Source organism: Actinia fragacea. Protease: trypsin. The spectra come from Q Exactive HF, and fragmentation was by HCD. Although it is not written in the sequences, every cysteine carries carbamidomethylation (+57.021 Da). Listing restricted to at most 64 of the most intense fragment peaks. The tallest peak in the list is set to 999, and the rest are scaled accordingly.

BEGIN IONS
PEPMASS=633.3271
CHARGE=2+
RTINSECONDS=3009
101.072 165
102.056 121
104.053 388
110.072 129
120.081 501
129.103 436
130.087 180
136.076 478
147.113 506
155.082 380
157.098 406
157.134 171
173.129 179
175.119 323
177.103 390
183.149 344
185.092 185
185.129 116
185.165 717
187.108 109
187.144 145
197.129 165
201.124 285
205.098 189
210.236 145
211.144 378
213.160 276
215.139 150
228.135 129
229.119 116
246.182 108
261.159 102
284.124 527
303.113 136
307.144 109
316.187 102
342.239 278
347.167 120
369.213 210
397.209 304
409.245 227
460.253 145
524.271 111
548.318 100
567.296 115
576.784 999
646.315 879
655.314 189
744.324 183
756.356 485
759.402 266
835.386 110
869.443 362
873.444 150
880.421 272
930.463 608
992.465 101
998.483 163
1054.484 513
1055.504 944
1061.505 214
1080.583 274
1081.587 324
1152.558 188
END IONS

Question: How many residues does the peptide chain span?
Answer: The peptide is 11 residues long.

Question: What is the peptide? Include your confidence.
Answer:
1) IPGEITMDYVK, 99%

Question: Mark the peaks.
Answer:
* 147.113 = y1
* 246.182 = y2
* 409.245 = y3
* 524.271 = y4
* 655.314 = y5
* 756.356 = y6
* 869.443 = y7
* 998.483 = y8
* 1055.504 = y9
* 1152.558 = y10
* 576.784 = y10^2
* 211.144 = b2
* 397.209 = b4
* 129.103 = y1-H2O
* 130.087 = y1-NH3
* 183.149 = a2
* 369.213 = a4
* 284.124 = int. PGE
* 102.056 = immonium E
* 104.053 = immonium M
* 136.076 = immonium Y

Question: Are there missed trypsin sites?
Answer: There are none.

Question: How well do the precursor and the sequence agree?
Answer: Since the calculated m/z is 633.3259, the error works out to +1.8 ppm.

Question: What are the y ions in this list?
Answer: y1, y2, y3, y4, y5, y6, y7, y8, y9 and y10.

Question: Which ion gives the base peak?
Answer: That's y10^2 at m/z 576.784, in other words the last 10 residues (PGEITMDYVK), charge 2+.